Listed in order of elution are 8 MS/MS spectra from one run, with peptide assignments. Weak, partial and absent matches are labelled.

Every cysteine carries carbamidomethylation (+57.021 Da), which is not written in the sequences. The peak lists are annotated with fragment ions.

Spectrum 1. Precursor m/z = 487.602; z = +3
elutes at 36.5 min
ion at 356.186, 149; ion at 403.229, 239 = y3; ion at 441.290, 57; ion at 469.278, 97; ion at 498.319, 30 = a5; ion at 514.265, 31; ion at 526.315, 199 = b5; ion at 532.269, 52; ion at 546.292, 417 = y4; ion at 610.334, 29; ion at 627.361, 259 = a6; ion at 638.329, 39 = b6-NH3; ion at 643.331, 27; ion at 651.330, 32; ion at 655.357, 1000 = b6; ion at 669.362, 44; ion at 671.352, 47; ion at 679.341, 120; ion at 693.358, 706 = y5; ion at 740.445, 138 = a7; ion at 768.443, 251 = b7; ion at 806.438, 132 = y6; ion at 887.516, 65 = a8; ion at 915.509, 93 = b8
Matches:
1. RAQLGEIFE[+14.0157]LDR | 40%

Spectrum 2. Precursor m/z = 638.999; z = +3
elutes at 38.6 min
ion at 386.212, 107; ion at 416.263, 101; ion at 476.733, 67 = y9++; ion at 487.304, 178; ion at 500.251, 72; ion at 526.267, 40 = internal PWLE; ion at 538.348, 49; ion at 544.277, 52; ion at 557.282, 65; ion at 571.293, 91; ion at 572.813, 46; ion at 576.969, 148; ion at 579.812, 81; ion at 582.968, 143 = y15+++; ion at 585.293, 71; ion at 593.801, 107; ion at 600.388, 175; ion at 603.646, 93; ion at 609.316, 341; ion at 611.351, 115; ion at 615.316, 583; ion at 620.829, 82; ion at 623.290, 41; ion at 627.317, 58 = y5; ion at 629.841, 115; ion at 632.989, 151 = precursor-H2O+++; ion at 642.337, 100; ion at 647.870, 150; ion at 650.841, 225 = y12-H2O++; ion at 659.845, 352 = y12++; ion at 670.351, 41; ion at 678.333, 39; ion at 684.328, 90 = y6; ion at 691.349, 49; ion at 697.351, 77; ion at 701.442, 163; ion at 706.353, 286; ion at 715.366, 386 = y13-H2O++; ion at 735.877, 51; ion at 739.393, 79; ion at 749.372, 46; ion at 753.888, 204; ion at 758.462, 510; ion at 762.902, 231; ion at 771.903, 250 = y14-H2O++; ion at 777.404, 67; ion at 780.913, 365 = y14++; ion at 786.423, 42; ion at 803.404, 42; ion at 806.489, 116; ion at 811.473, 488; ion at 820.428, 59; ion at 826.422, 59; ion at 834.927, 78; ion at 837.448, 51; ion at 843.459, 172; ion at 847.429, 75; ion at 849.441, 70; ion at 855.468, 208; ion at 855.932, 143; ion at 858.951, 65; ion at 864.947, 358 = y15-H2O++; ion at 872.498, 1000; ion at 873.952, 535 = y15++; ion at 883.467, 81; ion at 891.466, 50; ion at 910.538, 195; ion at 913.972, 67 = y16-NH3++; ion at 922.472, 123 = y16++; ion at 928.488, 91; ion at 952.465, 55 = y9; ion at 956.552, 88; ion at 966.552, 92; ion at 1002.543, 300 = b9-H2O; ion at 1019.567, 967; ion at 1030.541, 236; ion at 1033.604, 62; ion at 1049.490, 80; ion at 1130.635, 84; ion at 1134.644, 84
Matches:
1. APWLEPLRGPNGLDLSR and an aluminium ion in place of three protons (+23.958 Da), position not fixed by the fragments | 40%

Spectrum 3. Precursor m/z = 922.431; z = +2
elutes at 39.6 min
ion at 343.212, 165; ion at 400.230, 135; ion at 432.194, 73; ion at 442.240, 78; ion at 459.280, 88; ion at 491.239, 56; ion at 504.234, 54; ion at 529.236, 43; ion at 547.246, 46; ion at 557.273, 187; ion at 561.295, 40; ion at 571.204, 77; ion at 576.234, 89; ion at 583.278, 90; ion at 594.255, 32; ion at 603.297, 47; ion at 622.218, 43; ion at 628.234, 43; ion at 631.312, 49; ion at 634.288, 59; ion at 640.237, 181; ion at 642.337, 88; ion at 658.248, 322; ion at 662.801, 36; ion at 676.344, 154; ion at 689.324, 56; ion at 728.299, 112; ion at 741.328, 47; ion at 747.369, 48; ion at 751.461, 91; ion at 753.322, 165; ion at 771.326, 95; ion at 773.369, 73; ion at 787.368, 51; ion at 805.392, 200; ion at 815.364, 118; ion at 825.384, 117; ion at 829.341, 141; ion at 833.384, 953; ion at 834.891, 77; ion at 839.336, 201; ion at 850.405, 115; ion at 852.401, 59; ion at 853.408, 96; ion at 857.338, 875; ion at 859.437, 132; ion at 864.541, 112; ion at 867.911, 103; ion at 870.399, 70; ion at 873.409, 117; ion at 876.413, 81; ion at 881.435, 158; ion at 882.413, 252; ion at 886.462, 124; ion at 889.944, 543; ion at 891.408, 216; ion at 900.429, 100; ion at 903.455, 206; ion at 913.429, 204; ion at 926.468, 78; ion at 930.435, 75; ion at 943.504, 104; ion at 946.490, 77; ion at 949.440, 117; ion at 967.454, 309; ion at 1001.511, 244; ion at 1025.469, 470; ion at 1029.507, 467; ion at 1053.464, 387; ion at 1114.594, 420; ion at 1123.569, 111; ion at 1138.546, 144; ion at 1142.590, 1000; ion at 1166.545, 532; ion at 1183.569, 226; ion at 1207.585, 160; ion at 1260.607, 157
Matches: unknown

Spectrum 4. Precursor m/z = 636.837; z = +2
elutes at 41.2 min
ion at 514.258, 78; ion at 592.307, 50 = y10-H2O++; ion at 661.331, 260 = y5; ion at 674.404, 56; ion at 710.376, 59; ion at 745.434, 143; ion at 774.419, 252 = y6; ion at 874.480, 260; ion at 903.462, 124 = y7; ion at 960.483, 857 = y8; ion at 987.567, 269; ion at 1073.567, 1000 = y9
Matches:
1. AQLGEIFELD[-18.0106]R | 70%
2. AQLGEIFE[-18.0106]LDR | 20%
The doubt is over which residue is modified.

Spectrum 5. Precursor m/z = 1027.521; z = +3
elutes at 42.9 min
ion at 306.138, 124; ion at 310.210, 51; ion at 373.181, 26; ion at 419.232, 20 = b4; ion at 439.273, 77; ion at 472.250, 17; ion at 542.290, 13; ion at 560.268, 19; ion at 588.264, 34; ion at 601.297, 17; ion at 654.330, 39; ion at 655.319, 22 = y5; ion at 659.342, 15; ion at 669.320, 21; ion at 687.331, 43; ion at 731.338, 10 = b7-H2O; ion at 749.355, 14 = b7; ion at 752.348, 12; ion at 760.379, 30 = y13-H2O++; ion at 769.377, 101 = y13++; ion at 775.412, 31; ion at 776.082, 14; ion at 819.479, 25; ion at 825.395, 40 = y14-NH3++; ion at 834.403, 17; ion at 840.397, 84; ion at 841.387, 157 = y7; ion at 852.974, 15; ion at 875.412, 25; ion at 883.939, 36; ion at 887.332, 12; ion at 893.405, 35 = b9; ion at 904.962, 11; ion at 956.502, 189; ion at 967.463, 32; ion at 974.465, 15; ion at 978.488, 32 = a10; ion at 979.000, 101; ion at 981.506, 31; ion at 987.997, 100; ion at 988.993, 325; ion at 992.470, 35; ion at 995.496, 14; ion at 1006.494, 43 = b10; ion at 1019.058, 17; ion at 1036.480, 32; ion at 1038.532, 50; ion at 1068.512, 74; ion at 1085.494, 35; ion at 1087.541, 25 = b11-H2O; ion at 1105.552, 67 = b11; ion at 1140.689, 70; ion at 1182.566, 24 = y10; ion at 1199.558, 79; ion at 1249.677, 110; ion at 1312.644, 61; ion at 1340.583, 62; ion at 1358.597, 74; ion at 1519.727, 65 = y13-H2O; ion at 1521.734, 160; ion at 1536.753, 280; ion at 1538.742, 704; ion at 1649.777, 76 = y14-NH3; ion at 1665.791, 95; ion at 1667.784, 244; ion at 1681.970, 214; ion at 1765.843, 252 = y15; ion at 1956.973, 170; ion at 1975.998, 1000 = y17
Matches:
1. YAAISQDSGLVPIVEP[+15.9949]EILLDGEHDIDR | 35%

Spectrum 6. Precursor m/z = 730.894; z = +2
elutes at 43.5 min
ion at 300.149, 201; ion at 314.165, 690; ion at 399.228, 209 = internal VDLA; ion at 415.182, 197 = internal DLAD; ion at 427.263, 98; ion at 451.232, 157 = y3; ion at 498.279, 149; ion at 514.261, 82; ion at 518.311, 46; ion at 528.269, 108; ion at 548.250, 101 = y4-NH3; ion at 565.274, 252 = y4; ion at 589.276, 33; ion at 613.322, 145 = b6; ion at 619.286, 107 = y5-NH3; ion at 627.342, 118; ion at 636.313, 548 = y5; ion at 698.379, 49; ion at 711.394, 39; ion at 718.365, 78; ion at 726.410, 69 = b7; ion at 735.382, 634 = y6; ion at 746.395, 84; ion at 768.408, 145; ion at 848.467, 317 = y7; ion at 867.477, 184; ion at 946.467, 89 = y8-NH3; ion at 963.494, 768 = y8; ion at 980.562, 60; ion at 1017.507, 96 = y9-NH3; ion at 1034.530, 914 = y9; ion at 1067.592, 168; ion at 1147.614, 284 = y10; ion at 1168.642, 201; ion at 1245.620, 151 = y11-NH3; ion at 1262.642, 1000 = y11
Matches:
1. VVDLADIVANNW[+3.9949]K | 85%
Mods: oxidation to kynurenine on W12 | Bonds covered: 9 of 12

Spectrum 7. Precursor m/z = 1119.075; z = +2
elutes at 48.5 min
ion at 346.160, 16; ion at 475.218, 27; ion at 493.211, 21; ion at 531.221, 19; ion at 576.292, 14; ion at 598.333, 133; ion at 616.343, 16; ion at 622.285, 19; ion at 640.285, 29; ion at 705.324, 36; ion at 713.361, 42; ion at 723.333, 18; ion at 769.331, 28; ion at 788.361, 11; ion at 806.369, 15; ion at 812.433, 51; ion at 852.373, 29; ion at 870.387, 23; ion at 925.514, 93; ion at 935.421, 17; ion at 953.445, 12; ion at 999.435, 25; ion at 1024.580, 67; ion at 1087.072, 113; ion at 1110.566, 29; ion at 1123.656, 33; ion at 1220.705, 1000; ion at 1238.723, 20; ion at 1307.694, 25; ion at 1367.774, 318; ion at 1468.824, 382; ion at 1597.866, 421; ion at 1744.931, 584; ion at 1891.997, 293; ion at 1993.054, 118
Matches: no reliable match

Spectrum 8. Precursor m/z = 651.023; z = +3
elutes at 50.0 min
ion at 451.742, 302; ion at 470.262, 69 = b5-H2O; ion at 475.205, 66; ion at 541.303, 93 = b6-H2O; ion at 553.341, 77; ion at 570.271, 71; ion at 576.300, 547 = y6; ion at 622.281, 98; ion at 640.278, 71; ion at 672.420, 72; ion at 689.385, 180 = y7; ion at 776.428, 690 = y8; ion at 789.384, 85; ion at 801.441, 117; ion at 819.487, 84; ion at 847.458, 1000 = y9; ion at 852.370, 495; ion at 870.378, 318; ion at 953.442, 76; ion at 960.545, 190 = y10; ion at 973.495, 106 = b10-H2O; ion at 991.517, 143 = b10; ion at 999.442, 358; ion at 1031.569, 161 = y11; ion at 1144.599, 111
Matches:
1. TTLTAALTM[+15.9949]ALASIGS[+27.9949]SVAK | 20%
2. TTLTAALTM[+15.9949]ALASIGSS[+27.9949]VAK | 20%
The doubt is over which residue is modified.

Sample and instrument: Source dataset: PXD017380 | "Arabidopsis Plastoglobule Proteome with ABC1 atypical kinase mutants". Taxon: Arabidopsis thaliana. The digest was prepared with trypsin. Which instrument? Q Exactive.